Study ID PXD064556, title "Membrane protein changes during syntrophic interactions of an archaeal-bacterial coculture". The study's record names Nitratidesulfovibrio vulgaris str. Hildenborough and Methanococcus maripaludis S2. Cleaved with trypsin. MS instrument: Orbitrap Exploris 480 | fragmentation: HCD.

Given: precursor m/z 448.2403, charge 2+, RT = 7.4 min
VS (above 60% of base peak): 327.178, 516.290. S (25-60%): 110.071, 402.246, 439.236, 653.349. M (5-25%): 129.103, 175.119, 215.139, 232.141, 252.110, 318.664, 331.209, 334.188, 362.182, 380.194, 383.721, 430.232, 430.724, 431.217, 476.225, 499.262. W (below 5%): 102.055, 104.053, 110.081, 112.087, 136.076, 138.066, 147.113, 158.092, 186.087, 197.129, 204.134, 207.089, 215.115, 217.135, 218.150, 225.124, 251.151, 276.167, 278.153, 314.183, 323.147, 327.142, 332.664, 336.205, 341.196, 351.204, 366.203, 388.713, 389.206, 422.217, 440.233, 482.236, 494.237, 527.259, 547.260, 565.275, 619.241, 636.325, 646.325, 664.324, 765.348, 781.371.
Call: ELHNAVGR
Estimated probability: 0.99
Mods: none
Calculated monoisotopic mass: 894.4672 Da
Precursor error: -1.2 ppm
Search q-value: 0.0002
What each peak is:
a1	102.055
H immonium	110.071
R-NH3 immonium	112.087
y1-NH3	158.092
y1	175.119
internal NA	186.087
y2-NH3	215.115
a2	215.139
b2-H2O	225.124
y2	232.141
internal LH	251.151
internal HN	252.110
y3-NH3	314.183
y6-NH3++	318.664
internal HNA	323.147
y6++	327.178
y3	331.209
b3-H2O	362.182
b3	380.194
y7++	383.721
y4	402.246
internal HNAV	422.217
precursor-H2O++	439.236
b4-H2O	476.225
b4	494.237
y5-NH3	499.262
y5	516.290
b5-H2O	547.260
b5	565.275
y6-NH3	636.325
y6	653.349